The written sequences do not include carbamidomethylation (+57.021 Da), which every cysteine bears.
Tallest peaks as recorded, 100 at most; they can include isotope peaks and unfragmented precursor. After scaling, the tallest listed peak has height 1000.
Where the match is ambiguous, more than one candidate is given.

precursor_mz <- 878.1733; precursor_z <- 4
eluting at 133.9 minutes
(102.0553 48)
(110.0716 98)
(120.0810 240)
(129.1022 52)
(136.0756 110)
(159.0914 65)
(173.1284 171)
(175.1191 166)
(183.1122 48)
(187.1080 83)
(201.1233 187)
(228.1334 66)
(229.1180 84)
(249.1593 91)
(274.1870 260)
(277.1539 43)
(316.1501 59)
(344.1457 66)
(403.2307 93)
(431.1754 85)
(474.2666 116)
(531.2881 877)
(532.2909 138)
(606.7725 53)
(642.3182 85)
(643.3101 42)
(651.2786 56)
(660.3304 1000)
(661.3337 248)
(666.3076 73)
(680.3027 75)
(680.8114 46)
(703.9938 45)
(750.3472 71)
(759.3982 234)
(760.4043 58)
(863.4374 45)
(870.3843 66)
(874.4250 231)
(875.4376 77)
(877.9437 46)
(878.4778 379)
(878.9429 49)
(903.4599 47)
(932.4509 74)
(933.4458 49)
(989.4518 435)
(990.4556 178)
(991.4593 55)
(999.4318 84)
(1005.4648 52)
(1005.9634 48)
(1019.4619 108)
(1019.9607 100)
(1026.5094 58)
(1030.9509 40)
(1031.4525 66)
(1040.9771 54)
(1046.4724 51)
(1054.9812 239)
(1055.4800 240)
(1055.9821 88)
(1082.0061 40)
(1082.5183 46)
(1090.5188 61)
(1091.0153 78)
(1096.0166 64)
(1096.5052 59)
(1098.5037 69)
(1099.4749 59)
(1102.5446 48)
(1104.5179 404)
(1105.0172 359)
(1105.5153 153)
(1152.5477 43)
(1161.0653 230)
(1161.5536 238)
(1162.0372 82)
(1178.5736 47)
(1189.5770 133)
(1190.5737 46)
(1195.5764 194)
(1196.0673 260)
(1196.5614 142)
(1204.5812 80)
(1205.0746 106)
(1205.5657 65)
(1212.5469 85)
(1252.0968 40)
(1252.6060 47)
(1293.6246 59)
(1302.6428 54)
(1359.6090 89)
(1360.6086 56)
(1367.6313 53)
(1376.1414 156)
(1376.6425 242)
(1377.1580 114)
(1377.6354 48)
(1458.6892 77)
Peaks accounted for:
* 175.1191 = y1
* 274.1870 = y2
* 403.2307 = y3
* 474.2666 = y4
* 531.2881 = y5
* 660.3304 = y6
* 759.3982 = y7
* 874.4250 = y8
* 989.4518 = y9
* 1102.5446 = y10
* 1189.5770 = y11
* 1302.6428 = y12
* 1026.5094 = y19++
* 228.1334 = b2
* 870.3843 = b7
* 999.4318 = b8
* 1098.5037 = b9
* 1212.5469 = b10
* 606.7725 = b10++
* 1359.6090 = b11
* 680.3027 = b11++
* 1458.6892 = b12
* 1019.4619 = b17++
* 1054.9812 = b18++
* 1104.5179 = b19++
* 1161.0653 = b20++
* 1204.5812 = b21++
* 1376.1414 = b24++
* 642.3182 = y6-H2O
* 643.3101 = y6-NH3
* 1046.4724 = b18-NH3++
* 1096.0166 = b19-NH3++
* 1152.5477 = b20-NH3++
* 1195.5764 = b21-H2O++
* 1252.0968 = b22-H2O++
* 1367.6313 = b24-NH3++
* 173.1284 = int(IS-CO)
* 183.1122 = int(IS-H2O)
* 201.1233 = int(IS)
* 229.1180 = int(EV)
* 316.1501 = int(SID)
* 344.1457 = int(IDD)
* 431.1754 = int(SIDD)
* 102.0553 = imm E
* 110.0716 = imm H
* 120.0810 = imm F
* 159.0914 = imm W
* 532.2909 = y5 isotope
* 661.3337 = y6 isotope
* 760.4043 = y7 isotope
* 990.4556 = y9 isotope
* 991.4593 = y9 2nd isotope
* 1019.9607 = b17++ isotope
* 1055.4800 = b18++ isotope
* 1055.9821 = b18++ 2nd isotope
* 1105.0172 = b19++ isotope
* 1105.5153 = b19++ 2nd isotope
* 1190.5737 = y11 isotope
* 1205.0746 = b21++ isotope
* 1205.5657 = b21++ 2nd isotope
* 1252.6060 = b22-H2O++ isotope
* 1360.6086 = b11 isotope
* 1376.6425 = b24++ isotope
ID: LNDGFWHEVNFVAQENHAVISIDDVEGAEVR - 0.99
Modifications: none | Formula: C155H229N43O51 | Error: -0.2 ppm | Intensity explained: 76% | Cleavages seen: 21 of 30 | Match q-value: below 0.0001 | From protein: Contactin-associated protein 1 (Cntnap1, O54991) | Protein positions: 440-470 | Species: Mus musculus | Measured neutral mass: 3508.664 Da

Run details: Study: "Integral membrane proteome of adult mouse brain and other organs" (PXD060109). This one is from Mus musculus. Sample conditions: genotype: wild type; material: forebrain; extract: integral membrane fraction (carbonate-extracted); time: adult. Proteins were cut into peptides with trypsin.